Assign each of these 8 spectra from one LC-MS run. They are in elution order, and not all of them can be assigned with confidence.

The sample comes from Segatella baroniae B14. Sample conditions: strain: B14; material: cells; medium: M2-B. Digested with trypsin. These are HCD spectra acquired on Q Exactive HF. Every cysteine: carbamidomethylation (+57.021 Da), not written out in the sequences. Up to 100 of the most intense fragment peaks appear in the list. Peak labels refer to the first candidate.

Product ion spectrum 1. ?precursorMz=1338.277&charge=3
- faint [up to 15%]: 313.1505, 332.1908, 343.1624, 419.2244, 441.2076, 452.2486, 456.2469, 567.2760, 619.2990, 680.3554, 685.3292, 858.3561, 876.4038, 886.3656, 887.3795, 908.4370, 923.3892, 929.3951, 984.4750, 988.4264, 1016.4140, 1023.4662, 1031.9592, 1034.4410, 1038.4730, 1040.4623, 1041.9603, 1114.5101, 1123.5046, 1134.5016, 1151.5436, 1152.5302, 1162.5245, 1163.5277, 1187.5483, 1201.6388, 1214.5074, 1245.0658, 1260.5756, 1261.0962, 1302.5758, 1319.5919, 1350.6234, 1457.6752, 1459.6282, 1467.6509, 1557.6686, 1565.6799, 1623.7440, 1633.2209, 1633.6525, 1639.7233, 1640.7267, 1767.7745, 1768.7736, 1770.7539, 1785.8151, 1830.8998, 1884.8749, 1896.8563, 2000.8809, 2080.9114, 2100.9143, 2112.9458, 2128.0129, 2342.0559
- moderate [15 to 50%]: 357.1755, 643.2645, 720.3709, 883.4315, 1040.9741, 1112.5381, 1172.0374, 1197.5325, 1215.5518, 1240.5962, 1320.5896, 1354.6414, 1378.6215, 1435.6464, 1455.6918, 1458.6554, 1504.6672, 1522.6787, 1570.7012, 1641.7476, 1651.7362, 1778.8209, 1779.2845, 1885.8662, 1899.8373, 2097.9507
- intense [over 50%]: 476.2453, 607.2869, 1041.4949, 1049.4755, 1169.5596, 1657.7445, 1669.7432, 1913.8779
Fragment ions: 332.19 y3 +NAK, 419.22 y4 +S, 476.25 y5 +G, 607.29 y6 +M, 720.37 y7 +L, 883.43 y8 +Y, 984.48 y9 +T, 1041.49 y10 +G, 1112.54 y11 +A, 1169.56 y12 +G, 1240.60 y13 +A, 1354.64 y14 +N, 1455.69 y15 +T, 1570.70 y16 +D, 1657.74 y17 +S, 1785.82 y18 +Q, 1899.84 y19 +N, 2000.88 y20 +T, 2097.95 y21 +P, 1049.48 y21++, 2342.06 y23 +PF, 1245.07 y24++ +F, 357.18 b3 +INE, 456.25 b4 +V, 619.30 b5 +Y, 876.40 b7 +QE, 1215.55 b10 +TTH, 1378.62 b11 +Y, 1435.65 b12 +G, 1522.68 b13 +S, 1669.74 b14 +F, 1913.88 b16 +PF, 1151.54 y12-H2O, 1152.53 y12-NH3, 1639.72 y17-H2O, 1640.73 y17-NH3, 1767.77 y18-H2O, 1768.77 y18-NH3, 2080.91 y21-NH3, 1040.46 y21-H2O++, 1040.97 y21-NH3++, 1114.51 y22-NH3++, 1162.52 y23-H2O++, 1458.66 y28-NH3++, 1623.74 y31-H2O++, 1197.53 b10-H2O, 1504.67 b13-H2O, 1651.74 b14-H2O, 1896.86 b16-NH3, 1320.59 b23-NH3++, 1350.62 a11, 1641.75 a14, 1885.87 a16, 313.15 internal PTN, 343.16 internal NEV, 441.21 internal PTNQ, 643.26 internal PTNQSD, 685.33 internal PFPTNQ
First choice: INEVYQETTHYGSFPFPTNQSDTNAGAGTYLMGSNAK picked at isotope +2
Confidence in the match: 0.98
Other contenders: none close
PTMs: none
Species: Segatella baroniae

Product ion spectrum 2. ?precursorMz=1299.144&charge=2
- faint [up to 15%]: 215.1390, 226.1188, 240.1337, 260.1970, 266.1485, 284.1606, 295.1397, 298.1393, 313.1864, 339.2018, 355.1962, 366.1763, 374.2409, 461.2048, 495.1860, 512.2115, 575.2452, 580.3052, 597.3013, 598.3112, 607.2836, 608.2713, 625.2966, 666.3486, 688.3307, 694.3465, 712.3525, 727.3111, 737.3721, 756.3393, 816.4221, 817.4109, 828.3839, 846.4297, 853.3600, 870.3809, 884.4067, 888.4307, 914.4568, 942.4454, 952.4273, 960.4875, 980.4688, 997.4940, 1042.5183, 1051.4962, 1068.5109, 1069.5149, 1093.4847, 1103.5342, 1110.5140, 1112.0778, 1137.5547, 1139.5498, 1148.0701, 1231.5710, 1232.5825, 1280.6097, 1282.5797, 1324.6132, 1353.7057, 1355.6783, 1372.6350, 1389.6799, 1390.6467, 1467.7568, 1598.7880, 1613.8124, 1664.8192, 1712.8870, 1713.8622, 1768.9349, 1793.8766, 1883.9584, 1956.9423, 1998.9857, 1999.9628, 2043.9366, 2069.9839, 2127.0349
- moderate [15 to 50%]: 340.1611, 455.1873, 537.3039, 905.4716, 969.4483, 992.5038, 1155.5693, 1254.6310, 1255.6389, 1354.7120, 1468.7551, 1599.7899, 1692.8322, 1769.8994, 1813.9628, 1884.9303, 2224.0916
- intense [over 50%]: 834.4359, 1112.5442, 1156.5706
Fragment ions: 260.20 y2 +LK, 374.24 y3 +N, 537.30 y4 +Y, 666.35 y5 +E, 737.37 y6 +A, 834.44 y7 +P, 905.47 y8 +A, 992.50 y9 +S, 1155.57 y10 +Y, 1254.63 y11 +V, 1353.71 y12 +V, 1467.76 y13 +N, 1598.79 y14 +M, 215.14 b2 +IT, 598.31 b7, 712.35 b8 +N, 884.41 b10 +N[Deamidated]G, 997.49 b11 +I, 816.42 y7-H2O, 817.41 y7-NH3, 1137.55 y10-H2O, 1103.53 y21-NH3++, 1232.58 y24-H2O++, 284.16 b3-H2O, 355.20 b4-H2O, 580.31 b7-H2O, 694.35 b8-H2O, 980.47 b11-NH3, 1110.51 b12-H2O, 1324.61 b14-NH3, 226.12 internal APG, 240.13 internal APA, 298.14 internal PAE, 313.19 internal NVV, 340.16 internal PGAN, 455.19 internal PGANN[Deamidated], 461.20 internal PAEY, 512.21 internal PGANN[Deamidated]G, 575.25 internal PAEYN, 688.33 internal PAEYNL, 1156.57 y10 M+1, 1255.64 y11 M+1, 1354.71 y12 M+1, 1468.76 y13 M+1, 1599.79 y14 M+1
First choice: ITSAPGANN[Deamidated]GIMNVVYSAPAEYNLK picked at isotope +2
Confidence in the match: 0.90
Other contenders: none close
PTMs: deamidation on N9
Species: Segatella baroniae

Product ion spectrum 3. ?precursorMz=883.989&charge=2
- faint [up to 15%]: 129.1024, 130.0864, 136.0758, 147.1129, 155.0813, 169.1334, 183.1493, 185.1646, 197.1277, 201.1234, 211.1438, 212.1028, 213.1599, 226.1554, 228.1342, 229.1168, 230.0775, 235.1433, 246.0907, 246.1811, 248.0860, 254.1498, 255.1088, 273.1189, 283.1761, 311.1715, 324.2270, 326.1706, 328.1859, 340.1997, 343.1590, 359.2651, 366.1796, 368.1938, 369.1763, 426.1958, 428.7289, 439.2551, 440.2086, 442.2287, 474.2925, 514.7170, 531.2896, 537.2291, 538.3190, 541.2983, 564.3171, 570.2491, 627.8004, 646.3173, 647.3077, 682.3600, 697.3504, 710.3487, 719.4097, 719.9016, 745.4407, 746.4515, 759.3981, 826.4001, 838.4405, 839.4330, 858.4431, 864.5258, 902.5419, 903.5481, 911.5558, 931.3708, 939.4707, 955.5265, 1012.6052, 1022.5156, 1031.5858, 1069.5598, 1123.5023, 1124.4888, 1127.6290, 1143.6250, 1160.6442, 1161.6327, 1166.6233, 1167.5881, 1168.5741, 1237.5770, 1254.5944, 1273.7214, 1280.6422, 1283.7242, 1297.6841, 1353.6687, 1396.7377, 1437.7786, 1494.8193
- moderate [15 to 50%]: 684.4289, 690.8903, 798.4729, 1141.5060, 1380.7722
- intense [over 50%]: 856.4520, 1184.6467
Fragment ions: 147.11 y1 +K, 246.18 y2 +V, 359.27 y3 +I, 474.29 y4 +D, 684.43 y6 +PL, 798.47 y7 +N, 911.56 y8 +L, 1012.61 y9 +T, 1127.63 y10 +D, 564.32 y10++, 1184.65 y11 +G, 1283.72 y12 +V, 1380.77 y13 +P, 690.89 y13++, 1494.82 y15 +GG, 129.10 y1-H2O, 130.09 y1-NH3, 254.15 b3-H2O, 311.17 b4-H2O, 368.19 b5-H2O, 212.10 internal GGP, 228.13 internal IGG, 326.17 internal PLD, 328.19 internal DIV, 369.18 internal PVGD, 439.26 internal PLDI
First choice: GTIGGPVGDTLNPLDIVK picked at isotope +1
Confidence in the match: 0.99
Other contenders: none close
PTMs: none
Species: Segatella baroniae

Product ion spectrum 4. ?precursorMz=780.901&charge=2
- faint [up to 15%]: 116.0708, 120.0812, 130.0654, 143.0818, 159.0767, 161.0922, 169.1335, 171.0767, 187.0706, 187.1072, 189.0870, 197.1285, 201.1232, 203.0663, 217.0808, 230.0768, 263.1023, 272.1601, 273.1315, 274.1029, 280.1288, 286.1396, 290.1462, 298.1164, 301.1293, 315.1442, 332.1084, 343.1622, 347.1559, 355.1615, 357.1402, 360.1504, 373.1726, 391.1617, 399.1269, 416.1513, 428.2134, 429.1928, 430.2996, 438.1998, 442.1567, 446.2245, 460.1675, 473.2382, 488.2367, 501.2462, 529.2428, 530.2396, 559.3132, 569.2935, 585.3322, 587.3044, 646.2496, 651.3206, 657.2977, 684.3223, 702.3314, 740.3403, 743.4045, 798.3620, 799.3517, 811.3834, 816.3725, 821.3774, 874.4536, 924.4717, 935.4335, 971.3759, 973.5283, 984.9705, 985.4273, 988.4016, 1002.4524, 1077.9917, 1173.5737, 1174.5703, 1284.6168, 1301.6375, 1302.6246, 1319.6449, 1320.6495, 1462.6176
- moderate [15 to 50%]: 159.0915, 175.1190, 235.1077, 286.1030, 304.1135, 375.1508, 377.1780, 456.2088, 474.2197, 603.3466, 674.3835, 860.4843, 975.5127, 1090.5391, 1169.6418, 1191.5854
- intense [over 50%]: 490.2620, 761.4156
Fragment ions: no assignments
First choice: no peptide assigned

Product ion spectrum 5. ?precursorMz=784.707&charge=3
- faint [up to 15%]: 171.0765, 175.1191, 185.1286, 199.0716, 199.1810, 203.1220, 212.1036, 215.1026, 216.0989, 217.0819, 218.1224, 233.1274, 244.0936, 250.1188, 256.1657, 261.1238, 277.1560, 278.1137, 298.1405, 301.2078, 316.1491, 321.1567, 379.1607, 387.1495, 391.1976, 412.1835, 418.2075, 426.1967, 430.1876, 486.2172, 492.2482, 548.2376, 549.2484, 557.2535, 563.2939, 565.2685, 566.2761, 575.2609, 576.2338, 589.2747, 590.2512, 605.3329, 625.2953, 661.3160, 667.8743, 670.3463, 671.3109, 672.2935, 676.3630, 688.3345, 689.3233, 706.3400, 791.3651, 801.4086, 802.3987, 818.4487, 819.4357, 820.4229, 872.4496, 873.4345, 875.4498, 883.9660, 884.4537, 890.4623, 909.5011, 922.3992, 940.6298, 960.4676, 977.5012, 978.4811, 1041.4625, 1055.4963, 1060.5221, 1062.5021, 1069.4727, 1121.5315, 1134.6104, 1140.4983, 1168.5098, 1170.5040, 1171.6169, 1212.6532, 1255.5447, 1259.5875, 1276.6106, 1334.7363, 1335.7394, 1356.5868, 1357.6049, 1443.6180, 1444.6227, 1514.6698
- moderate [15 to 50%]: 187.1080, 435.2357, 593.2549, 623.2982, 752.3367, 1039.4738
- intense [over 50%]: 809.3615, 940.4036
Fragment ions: 175.12 y1 +R, 435.24 y3 +PY, 218.12 y3++, 566.28 y4 +M, 623.30 y5 +G, 752.34 y6 +E, 809.36 y7 +G, 215.10 b2 +DV, 316.15 b3 +T, 593.25 b5 +NY, 706.34 b6 +L, 890.46 b8 +IA, 977.50 b9 +S, 321.16 y2-NH3, 418.21 y3-NH3, 549.25 y4-NH3, 298.14 b3-H2O, 412.18 b4-H2O, 576.23 b5-NH3, 688.33 b6-H2O, 801.41 b7-H2O, 802.40 b7-NH3, 872.45 b8-H2O, 873.43 b8-NH3, 960.47 b9-NH3, 1060.52 b10-H2O, 1276.61 b12-H2O, 187.11 a2, 185.13 internal IA, 199.07 internal SE-H2O, 216.10 internal TN, 217.08 internal SE, 233.13 internal PY-CO, 244.09 internal GEG, 250.12 internal NY-CO, 261.12 internal PY, 277.16 internal YL, 278.11 internal NY, 379.16 internal TNY, 391.20 internal NYL, 492.25 internal TNYL
First choice: DVTNYLIASTSEVM[Oxidation]GEGMPYR picked at isotope +3
Confidence in the match: 0.90
Other contenders: none close
PTMs: oxidation on M14
Species: Segatella baroniae

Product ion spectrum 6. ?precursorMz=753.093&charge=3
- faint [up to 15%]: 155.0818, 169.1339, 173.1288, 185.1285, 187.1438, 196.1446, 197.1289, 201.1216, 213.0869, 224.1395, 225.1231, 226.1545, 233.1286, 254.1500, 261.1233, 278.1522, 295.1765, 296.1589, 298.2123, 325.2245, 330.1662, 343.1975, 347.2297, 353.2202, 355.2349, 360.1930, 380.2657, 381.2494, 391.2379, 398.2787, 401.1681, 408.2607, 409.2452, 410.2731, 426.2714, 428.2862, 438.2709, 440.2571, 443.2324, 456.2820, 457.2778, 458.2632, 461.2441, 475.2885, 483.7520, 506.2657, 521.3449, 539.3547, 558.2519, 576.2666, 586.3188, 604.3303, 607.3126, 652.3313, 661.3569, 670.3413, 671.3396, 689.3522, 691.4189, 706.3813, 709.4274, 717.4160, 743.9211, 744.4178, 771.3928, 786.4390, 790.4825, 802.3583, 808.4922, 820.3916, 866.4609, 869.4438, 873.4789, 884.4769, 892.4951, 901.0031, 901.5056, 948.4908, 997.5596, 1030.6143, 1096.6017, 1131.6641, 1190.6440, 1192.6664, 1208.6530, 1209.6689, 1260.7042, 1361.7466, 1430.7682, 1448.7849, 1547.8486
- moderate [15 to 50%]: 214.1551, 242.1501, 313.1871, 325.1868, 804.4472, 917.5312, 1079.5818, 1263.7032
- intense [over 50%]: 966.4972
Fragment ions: 347.23 y3 +SIK, 475.29 y4 +Q, 604.33 y5 +E, 717.42 y6 +L, 804.45 y7 +S, 917.53 y8 +I, 1030.61 y9 +L, 1131.66 y10 +T, 1260.70 y11 +E, 1361.75 y12 +T, 1448.78 y13 +S, 1547.85 y14 +V, 901.00 y17++ +PGV, 242.15 b2 +LQ, 343.20 b3 +T, 456.28 b4 +I, 709.43 b7 +PGV, 808.49 b8 +V, 457.28 y4-H2O, 458.26 y4-NH3, 586.32 y5-H2O, 786.44 y7-H2O, 1430.77 y13-H2O, 892.50 y17-NH3++, 224.14 b2-H2O, 225.12 b2-NH3, 325.19 b3-H2O, 438.27 b4-H2O, 691.42 b7-H2O, 790.48 b8-H2O, 1208.65 b12-H2O, 214.16 a2, 428.29 a4, 254.15 internal PGV, 330.17 internal SLE, 353.22 internal PGVV, 901.51 y17++ M+1
First choice: LQTIPGVVSTETLISLEQSIK picked at isotope +1
Confidence in the match: 0.99
Other contenders: none close
PTMs: none
Species: Segatella baroniae

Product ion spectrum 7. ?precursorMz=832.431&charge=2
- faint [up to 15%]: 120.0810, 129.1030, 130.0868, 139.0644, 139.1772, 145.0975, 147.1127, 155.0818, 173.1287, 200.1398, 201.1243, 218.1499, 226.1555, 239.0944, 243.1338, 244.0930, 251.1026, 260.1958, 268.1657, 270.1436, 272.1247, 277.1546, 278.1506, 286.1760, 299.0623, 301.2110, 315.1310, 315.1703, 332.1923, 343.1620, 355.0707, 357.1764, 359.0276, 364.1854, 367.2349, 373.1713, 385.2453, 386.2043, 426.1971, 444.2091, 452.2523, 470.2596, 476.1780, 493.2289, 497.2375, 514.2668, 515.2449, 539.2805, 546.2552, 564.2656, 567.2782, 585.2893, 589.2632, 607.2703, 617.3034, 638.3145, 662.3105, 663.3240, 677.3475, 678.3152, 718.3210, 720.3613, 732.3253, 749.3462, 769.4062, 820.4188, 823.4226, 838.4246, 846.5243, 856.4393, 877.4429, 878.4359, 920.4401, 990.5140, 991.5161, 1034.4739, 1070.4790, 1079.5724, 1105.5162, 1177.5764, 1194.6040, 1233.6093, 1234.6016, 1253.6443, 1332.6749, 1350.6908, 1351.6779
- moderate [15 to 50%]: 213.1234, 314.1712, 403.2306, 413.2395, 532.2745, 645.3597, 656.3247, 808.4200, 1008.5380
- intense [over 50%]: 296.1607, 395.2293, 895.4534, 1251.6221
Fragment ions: 147.11 y1 +K, 218.15 y2 +A, 332.19 y3 +N, 403.23 y4 +A, 532.27 y5 +E, 645.36 y6 +I, 808.42 y7 +Y, 895.45 y8 +S, 1008.54 y9 +I, 1079.57 y10 +A, 1194.60 y11 +D, 1251.62 y12 +G, 1350.69 y13 +V, 213.12 b2 +[Formyl]-IA, 314.17 b3 +T, 413.24 b4 +V, 470.26 b5 +G, 585.29 b6 +D, 656.32 b7 +A, 769.41 b8 +I, 856.44 b9 +S, 1332.67 b13, 129.10 y1-H2O, 130.09 y1-NH3, 200.14 y2-H2O, 201.12 y2-NH3, 315.17 y3-NH3, 386.20 y4-NH3, 514.27 y5-H2O, 515.24 y5-NH3, 877.44 y8-H2O, 991.52 y9-NH3, 1177.58 y11-NH3, 1233.61 y12-H2O, 1234.60 y12-NH3, 617.30 y12-H2O++, 296.16 b3-H2O, 395.23 b4-H2O, 452.25 b5-H2O, 567.28 b6-H2O, 638.31 b7-H2O, 838.42 b9-H2O, 286.18 a3, 385.25 a4, 823.42 p-H2O++, 243.13 internal IE, 244.09 internal GDA, 251.10 internal SY, 272.12 internal VGD, 277.15 internal YI, 315.13 internal EAN, 343.16 internal VGDA, 357.18 internal GDAI, 364.19 internal ISY, 373.17 internal TVGD, 493.23 internal SYIE
First choice: [Formyl]-IATVGDAISYIEANAK
Confidence in the match: 0.85
Other contenders: other (0.15)
PTMs: formylation on the N-terminus
Species: Segatella baroniae

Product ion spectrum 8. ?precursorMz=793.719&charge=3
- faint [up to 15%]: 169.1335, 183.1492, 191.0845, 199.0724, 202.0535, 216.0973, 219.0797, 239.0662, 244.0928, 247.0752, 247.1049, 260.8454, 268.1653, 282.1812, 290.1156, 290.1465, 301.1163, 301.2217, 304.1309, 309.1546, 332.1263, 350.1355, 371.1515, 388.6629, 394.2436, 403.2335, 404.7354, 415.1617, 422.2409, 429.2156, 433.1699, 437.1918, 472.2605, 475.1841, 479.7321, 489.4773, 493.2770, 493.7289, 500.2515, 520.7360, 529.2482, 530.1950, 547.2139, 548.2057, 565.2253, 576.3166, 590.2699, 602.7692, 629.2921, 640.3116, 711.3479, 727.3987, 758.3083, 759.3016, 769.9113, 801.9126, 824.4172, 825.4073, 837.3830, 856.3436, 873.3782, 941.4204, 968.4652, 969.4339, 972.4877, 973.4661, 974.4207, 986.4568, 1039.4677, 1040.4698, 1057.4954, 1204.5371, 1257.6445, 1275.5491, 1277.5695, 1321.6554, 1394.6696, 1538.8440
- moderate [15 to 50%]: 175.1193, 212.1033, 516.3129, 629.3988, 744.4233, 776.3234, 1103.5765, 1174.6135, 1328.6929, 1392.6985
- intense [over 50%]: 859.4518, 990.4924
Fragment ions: 175.12 y1 +R, 290.15 y2 +D, 403.23 y3 +L, 516.31 y4 +L, 629.40 y5 +I, 744.42 y6 +D, 859.45 y7 +D, 990.49 y8 +M, 1103.58 y9 +L, 1174.61 y10 +A, 1321.66 y11 +M[Oxidation], 1392.70 y12 +A, 801.91 y14++ +PI, 350.14 b3 +EGY, 565.23 b5 +TN, 776.32 b7 +PN, 873.38 b8 +P, 986.46 b9 +I, 1057.50 b10 +A, 1204.54 b11 +M[Oxidation], 727.40 y6-NH3, 972.49 y8-H2O, 973.47 y8-NH3, 1257.64 y11-CH4SO, 1328.69 y12-CH4SO, 769.91 y14-CH4SO++, 332.13 b3-H2O, 433.17 b4-H2O, 547.21 b5-H2O, 548.21 b5-NH3, 758.31 b7-H2O, 759.30 b7-NH3, 856.34 b8-NH3, 969.43 b9-NH3, 1040.47 b10-NH3, 191.08 internal AM[Oxidation]-CO, 212.10 internal NP, 216.10 internal TN, 219.08 internal AM[Oxidation], 247.08 internal MD, 282.18 internal PIA, 290.12 internal AM[Oxidation]A, 309.15 internal PNP, 422.24 internal PNPI, 429.22 internal PIAM[Oxidation], 475.18 internal LMDD, 493.28 internal PNPIA, 500.25 internal PIAM[Oxidation]A, 640.31 internal PNPIAM[Oxidation]
First choice: EGYTNPNPIAM[Oxidation]ALMDDILLDR picked at isotope +1
Confidence in the match: 0.99
Other contenders: none close
PTMs: oxidation on M11
Species: Segatella baroniae